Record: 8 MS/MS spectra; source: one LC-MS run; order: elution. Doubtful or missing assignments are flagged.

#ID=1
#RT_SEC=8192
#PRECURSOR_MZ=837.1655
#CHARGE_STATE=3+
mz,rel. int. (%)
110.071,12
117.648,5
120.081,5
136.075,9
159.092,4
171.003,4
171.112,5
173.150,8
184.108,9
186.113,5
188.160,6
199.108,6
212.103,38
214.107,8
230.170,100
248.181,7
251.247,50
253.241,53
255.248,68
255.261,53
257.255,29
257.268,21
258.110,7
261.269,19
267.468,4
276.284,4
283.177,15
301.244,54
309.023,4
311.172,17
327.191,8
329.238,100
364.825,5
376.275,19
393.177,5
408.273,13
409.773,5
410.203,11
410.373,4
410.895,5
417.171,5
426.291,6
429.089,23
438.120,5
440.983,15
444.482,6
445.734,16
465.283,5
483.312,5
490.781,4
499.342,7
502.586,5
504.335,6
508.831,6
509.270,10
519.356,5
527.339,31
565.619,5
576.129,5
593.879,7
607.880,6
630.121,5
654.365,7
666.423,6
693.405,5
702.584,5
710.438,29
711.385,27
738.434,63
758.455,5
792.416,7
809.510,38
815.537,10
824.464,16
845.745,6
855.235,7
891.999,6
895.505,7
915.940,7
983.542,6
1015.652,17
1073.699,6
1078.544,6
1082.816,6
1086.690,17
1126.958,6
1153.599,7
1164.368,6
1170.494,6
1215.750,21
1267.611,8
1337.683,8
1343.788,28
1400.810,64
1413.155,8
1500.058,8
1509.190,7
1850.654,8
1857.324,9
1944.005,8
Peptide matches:
1. [TMT6plex]-LK[TMT6plex]DLSAQEGLVAIGYDK[TMT6plex] with an M+2 precursor (almost certain, 99%)
Identified fragments: 136.075 imm. Y, 230.170 tag ion, 376.275 y1, 408.273 b3++, 607.880 b7++, 654.365 y3, 711.385 y4, 815.537 b3, 824.464 y5, 895.505 y6, 1015.652 b5, 1086.690 b6, 1343.788 b8, 1400.810 b9

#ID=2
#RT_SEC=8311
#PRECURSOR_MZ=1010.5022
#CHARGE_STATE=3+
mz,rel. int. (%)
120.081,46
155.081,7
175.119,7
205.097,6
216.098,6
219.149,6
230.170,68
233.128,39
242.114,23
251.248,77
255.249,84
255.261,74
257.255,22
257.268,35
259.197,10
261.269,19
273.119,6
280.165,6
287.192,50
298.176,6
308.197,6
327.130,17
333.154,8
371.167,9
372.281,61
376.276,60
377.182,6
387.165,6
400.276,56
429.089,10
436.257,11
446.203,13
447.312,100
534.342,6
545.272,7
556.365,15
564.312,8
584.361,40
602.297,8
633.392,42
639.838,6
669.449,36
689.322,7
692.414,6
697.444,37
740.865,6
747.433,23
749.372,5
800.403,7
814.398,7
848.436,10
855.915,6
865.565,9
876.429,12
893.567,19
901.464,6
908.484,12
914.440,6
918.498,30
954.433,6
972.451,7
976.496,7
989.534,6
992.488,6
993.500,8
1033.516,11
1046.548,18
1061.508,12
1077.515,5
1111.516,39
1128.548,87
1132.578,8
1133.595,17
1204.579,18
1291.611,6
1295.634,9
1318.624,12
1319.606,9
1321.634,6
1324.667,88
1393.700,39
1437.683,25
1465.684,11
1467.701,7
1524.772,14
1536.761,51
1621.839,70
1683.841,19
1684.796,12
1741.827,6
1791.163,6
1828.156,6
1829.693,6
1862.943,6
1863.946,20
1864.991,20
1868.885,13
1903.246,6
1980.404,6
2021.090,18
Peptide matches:
1. SGPYGQVFRPDNFVFGQSGAGNNWAK[TMT6plex] (almost certain, 99%)
Identified fragments: 120.081 imm. F, 216.098 int SGA, 230.170 tag ion, 242.114 b3, 273.119 int GQS, 327.130 int PDN, 333.154 int FGQ, 376.276 y1, 387.165 b4-H2O, 446.203 int PYGQ, 447.312 y2, 545.272 b10++, 633.392 y3, 689.322 b7, 747.433 y4, 901.464 y6-NH3, 918.498 y6, 989.534 y7, 992.488 b9, 1046.548 y8, 1133.595 y9, 1204.579 b11, 1318.624 b12, 1437.683 a13, 1465.684 b13

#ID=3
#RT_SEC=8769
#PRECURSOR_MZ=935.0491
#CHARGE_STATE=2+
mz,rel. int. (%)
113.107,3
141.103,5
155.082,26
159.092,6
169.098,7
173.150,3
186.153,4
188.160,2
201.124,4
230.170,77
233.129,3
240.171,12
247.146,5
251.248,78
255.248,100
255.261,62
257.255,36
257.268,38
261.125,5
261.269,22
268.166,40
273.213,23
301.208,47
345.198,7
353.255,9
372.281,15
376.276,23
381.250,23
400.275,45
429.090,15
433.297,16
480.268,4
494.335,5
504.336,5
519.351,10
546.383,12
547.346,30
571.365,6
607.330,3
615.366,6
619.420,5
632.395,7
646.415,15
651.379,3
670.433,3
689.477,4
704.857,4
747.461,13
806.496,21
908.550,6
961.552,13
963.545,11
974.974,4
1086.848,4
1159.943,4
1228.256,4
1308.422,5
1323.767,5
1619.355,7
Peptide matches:
1. [TMT6plex]-AVFVTVDTPYLGK[TMT6plex] with an M+1 precursor (almost certain, 99%)
Identified fragments: 230.170 tag ion, 273.213 a1, 301.208 b1, 372.281 a2, 376.276 y1, 400.275 b2, 433.297 y2, 519.351 a3, 546.383 y3, 547.346 b3, 646.415 b4, 747.461 b5, 806.496 y5, 961.552 b7

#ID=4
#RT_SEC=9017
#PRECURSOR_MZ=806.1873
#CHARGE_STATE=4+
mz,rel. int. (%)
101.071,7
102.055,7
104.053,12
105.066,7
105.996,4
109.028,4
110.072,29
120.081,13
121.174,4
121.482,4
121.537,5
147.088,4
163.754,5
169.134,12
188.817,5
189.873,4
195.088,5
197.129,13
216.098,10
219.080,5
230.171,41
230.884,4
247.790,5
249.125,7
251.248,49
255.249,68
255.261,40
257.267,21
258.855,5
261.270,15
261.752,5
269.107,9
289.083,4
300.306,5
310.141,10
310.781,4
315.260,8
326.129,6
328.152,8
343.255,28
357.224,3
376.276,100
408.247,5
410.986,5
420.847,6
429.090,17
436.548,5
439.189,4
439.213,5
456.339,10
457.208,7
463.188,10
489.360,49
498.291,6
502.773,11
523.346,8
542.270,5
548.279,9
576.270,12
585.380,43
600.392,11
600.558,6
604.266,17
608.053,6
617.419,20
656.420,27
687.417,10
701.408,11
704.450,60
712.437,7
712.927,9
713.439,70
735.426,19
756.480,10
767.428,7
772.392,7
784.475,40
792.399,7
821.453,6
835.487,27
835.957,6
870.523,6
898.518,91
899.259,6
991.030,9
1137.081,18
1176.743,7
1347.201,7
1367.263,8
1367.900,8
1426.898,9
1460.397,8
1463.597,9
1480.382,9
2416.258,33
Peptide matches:
1. [TMT6plex]-ILEAGANPVIGHMHPETFEIMSQIK[TMT6plex] with an M+1 precursor (almost certain, 99%)
Identified fragments: 101.071 imm. Q, 102.055 imm. E, 104.053 imm. M, 110.072 imm. H, 120.081 imm. F, 169.134 int PV-CO, 195.088 int GH, 197.129 int PV, 216.098 int SQ, 219.080 int MS, 230.171 tag ion, 249.125 int TF, 269.107 int HM, 310.141 int PET-H2O, 315.260 a1, 326.129 int GHM, 328.152 int PET, 343.255 b1, 376.276 y1, 439.213 int IGHM, 456.339 b2, 463.188 int GHMH, 489.360 y2, 585.380 b3, 600.392 y3-NH3, 604.266 int PETFE, 617.419 y3, 656.420 b4, 687.417 y4-NH3, 701.408 b12++, 704.450 y4, 713.439 b5, 756.480 a6, 784.475 b6, 835.487 y5, 870.523 a7, 898.518 b7, 1137.081 b19++

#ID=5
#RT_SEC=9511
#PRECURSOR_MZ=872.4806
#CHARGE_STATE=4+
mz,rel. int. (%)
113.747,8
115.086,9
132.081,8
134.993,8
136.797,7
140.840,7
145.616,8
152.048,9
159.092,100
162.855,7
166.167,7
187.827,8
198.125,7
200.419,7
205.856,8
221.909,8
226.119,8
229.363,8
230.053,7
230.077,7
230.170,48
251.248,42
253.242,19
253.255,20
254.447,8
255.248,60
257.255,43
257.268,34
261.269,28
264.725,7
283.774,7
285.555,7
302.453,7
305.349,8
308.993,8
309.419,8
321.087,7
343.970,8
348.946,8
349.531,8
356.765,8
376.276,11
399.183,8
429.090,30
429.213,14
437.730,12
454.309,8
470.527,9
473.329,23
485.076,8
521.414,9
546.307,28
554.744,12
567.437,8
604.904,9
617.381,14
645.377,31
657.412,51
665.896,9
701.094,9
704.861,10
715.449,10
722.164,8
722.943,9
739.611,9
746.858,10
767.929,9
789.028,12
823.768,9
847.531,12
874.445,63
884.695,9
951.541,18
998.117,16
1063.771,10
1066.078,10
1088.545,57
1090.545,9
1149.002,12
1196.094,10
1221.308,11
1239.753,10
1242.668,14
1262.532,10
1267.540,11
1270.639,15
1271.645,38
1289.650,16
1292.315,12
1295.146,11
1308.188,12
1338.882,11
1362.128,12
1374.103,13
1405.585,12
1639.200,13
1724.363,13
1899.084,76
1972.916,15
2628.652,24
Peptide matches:
1. [TMT6plex]-GTTGVNDVDISWIPQETLNAMK[TMT6plex]PSPK[TMT6plex] with an M+1 precursor (highly likely, 90%)
Identified fragments: 159.092 imm. W, 230.170 tag ion, 376.276 y1, 473.329 y2, 546.307 b4, 617.381 a5, 645.377 b5, 657.412 y4, 665.896 y8++, 874.445 b7, 1088.545 b9, 1270.639 b11-H2O, 1271.645 b11-NH3, 1899.084 y13

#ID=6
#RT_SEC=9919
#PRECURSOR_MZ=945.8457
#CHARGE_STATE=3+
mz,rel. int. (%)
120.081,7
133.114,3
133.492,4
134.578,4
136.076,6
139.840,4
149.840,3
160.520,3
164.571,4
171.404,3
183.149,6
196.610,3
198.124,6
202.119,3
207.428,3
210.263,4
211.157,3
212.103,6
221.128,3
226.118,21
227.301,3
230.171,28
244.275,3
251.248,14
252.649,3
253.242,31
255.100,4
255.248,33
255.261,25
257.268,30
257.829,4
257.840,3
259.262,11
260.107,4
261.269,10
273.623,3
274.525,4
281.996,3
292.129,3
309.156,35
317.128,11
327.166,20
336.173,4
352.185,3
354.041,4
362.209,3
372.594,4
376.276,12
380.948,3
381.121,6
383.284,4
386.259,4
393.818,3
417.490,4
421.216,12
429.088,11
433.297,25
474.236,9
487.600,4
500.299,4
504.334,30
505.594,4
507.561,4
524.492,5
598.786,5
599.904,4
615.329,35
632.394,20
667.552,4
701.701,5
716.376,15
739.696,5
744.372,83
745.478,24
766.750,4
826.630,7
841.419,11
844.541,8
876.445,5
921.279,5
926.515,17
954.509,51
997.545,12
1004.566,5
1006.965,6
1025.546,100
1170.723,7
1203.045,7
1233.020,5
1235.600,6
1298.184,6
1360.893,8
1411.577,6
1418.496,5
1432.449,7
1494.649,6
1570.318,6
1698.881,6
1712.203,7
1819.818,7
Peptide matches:
1. [TMT6plex]-GVNDEPIAPQTFLYGC[Carbamidomethyl]VLQAGK[TMT6plex] (almost certain, 99%)
Identified fragments: 120.081 imm. F, 136.076 imm. Y, 230.171 tag ion, 309.156 int PQT-H2O, 317.128 int GC[Carbamidomethyl]V, 327.166 int PQT, 362.209 int TFL, 376.276 y1, 381.121 int YGC[Carbamidomethyl], 386.259 b2, 433.297 y2, 474.236 int PQTF, 500.299 b3, 504.334 y3, 615.329 b4, 632.394 y4, 716.376 a5, 744.372 b5, 745.478 y5, 841.419 b6, 844.541 y6, 926.515 a7, 954.509 b7, 997.545 a8, 1004.566 y7, 1025.546 b8

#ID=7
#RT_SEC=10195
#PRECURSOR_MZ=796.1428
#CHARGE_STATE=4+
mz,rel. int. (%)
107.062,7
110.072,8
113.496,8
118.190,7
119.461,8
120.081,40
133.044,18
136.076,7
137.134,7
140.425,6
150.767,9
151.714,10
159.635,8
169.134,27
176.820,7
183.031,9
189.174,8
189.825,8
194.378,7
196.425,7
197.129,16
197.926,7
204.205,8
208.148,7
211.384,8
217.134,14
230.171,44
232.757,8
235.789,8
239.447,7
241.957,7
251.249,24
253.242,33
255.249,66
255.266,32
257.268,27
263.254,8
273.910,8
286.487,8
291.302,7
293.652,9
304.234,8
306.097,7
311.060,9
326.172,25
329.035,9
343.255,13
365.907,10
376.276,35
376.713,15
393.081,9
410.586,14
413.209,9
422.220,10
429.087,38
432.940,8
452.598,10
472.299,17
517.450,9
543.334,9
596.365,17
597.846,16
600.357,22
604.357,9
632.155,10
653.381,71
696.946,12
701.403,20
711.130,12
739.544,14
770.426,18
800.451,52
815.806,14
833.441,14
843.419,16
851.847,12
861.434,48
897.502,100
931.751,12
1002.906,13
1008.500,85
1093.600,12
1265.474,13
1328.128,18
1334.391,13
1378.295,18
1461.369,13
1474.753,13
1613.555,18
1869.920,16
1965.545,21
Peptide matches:
1. [TMT6plex]-LEAGTC[Carbamidomethyl]FINN[Deamidated]YNNSPVEMPFGGYK[TMT6plex] (less likely, 20%)
2. [TMT6plex]-LEAGTC[Carbamidomethyl]FIN[Deamidated]NYNNSPVEMPFGGYK[TMT6plex] (less likely, 20%)
3. [TMT6plex]-LEAGTC[Carbamidomethyl]FINNYN[Deamidated]NSPVEMPFGGYK[TMT6plex] (less likely, 20%)
4. [TMT6plex]-LEAGTC[Carbamidomethyl]FINNYNN[Deamidated]SPVEMPFGGYK[TMT6plex] (less likely, 20%)
5. something unlisted (less likely, 20%)
Identified fragments for the leading candidate: 120.081 imm. F, 133.044 imm. C(cam), 136.076 imm. Y, 230.171 tag ion, 326.172 int PVE, 343.255 b1, 376.276 y1, 472.299 b2, 543.334 b3, 596.365 y3, 600.357 b4, 653.381 y4, 701.403 b5, 800.451 y5, 833.441 a6, 843.419 b6-H2O, 861.434 b6, 897.502 y6, 1008.500 b7

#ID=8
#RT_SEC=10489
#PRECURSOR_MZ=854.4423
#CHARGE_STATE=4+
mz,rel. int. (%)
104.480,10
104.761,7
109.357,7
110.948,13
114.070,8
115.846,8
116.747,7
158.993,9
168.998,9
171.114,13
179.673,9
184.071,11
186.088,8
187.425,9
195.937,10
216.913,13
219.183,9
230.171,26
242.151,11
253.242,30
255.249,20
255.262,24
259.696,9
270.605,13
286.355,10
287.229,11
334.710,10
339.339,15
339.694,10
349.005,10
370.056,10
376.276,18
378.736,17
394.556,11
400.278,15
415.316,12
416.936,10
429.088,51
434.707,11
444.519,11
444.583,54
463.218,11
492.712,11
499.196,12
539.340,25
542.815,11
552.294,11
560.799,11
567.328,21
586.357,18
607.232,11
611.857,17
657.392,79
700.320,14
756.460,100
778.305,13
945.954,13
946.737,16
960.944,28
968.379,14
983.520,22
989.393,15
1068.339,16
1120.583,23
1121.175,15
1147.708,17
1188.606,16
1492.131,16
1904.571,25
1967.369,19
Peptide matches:
1. [TMT6plex]-GLWAVVNNAGIAVPSGPC[Carbamidomethyl]DWHTLDDYK[TMT6plex] with an M+1 precursor (highly likely, 90%)
Identified fragments: 230.171 tag ion, 242.151 int AGI, 376.276 y1, 400.278 b2, 499.196 int PSGPC[Carbamidomethyl], 539.340 y2, 560.799 y7++, 586.357 b3, 657.392 b4, 756.460 b5, 983.520 y6, 1120.583 y7

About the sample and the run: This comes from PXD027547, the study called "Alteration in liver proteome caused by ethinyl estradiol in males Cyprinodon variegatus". Sample species: Cyprinodon variegatus. The study asks how the synthetic estrogen ethinyl estradiol changes the liver proteome of adult male sheepshead minnow. Fish were exposed to 100 ng/L ethinyl estradiol or a DMSO solvent control for 7 days. Five pools per treatment, each of three fish, were labelled in one TMT10-plex set and split into 8 fractions. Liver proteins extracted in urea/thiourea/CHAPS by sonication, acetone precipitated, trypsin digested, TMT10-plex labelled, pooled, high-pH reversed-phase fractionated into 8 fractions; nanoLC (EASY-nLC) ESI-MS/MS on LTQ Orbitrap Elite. Recorded for this sample: run type: fraction series; material: liver; sex: male; TMT mix: 5 ethinyl estradiol 100 ng/L pools and 5 solvent control (DMSO) pools; time: 7 days exposure. Peptides were generated by digestion with trypsin. Instrument used: LTQ Orbitrap Elite.